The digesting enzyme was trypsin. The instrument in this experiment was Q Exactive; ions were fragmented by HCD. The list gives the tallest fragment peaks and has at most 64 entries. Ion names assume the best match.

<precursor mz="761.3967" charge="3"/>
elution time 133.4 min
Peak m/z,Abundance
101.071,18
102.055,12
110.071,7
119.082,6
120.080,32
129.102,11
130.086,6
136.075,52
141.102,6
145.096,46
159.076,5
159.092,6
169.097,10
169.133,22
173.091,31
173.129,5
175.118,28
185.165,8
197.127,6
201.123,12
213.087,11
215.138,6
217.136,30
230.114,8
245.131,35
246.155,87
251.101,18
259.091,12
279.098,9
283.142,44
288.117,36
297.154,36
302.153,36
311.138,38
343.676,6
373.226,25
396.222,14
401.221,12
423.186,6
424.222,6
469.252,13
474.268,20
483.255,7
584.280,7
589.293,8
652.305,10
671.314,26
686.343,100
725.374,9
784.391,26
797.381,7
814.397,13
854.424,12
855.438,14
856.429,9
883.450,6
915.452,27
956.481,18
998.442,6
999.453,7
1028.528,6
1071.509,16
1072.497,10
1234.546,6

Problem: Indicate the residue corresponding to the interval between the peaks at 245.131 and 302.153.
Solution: The spacing of 57.022 matches glycine (G), whose residue mass is 57.021.

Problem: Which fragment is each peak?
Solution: 686.343 (y6), 246.155 (y2), 302.153 (b3), 297.154 (int. PAQ), 245.131 (b2), 217.136 (a2), 175.118 (y1), 915.452 (y8), 784.391 (y14-18^2), 373.226 (a4), 474.268 (y4), 101.071 (immonium Q), 396.222 (int. VPAQ), 814.397 (y7), 102.055 (immonium E), 401.221 (b4), 589.293 (y5), 483.255 (int. PAQVS), 797.381 (y7-17), 1028.528 (y9), 343.676 (y6^2)

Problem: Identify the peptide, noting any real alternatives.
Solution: LMGVPAQVSIEEITQPDLDAR (99%)

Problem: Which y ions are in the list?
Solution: y1, y2, y4, y5, y6, y7, y8 and y9.

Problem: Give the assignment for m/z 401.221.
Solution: m/z 401.221 is assigned as b4, that is, the first 4 residues (LMGV), charge 1+.

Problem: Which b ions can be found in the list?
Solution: b2, b3 and b4.

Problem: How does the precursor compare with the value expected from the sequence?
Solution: The calculated m/z comes out at 761.3947, for an error of +2.6 ppm.